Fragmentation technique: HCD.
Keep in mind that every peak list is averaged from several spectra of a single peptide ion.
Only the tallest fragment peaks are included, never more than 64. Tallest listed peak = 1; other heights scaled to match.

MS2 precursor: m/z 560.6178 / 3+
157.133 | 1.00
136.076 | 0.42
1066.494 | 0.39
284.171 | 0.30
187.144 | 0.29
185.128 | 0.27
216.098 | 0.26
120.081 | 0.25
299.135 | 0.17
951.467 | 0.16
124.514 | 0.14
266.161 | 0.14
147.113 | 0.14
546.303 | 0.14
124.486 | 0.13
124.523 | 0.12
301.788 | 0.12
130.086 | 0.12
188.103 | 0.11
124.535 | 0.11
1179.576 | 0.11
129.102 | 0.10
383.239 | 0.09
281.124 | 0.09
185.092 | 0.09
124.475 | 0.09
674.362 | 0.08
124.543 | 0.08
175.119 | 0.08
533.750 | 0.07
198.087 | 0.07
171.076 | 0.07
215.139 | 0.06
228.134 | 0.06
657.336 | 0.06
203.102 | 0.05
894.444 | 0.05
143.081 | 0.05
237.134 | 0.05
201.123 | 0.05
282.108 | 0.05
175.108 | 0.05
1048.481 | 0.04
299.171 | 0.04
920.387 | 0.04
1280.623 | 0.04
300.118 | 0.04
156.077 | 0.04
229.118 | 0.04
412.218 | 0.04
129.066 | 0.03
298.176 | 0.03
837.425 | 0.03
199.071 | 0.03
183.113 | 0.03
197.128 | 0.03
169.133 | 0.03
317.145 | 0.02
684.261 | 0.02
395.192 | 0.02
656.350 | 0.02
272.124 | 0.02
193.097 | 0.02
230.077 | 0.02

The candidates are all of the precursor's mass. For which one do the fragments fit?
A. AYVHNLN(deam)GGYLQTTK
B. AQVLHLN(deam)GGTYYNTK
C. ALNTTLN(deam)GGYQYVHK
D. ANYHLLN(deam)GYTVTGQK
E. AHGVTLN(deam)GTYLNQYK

C; ALNTTLN(deam)GGYQYVHK.

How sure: confident, 99%
Interpreted peaks:
m/z 129.10: y(1)-H2O
m/z 130.09: y(1)-NH3
m/z 136.08: Y immonium
m/z 147.11: y(1)
m/z 157.13: a(2)
m/z 175.11: internal-TT-CO
m/z 185.09: internal-TT-H2O
m/z 185.13: b(2)
m/z 187.14: internal-TL-CO
m/z 188.10: internal-NT-CO
m/z 197.13: internal-TL-H2O
m/z 198.09: internal-NT-H2O
m/z 201.12: internal-LN(deam)-CO
m/z 203.10: internal-TT
m/z 215.14: internal-TL
m/z 216.10: internal-NT
m/z 228.13: internal-LN
m/z 229.12: internal-LN(deam)
m/z 230.08: internal-N(deam)GG
m/z 237.13: internal-VH
m/z 266.16: y(2)-H2O
m/z 284.17: y(2)
m/z 299.14: internal-NTT-H2O
m/z 299.17: b(3)
m/z 317.15: internal-NTT
m/z 383.24: y(3)
m/z 533.75: y(9)++
m/z 546.30: y(4)
m/z 657.34: y(5)-NH3
m/z 674.36: y(5)
m/z 837.43: y(6)
m/z 894.44: y(7)
m/z 951.47: y(8)
m/z 1066.49: y(9)
m/z 1179.58: y(10)
m/z 1280.62: y(11)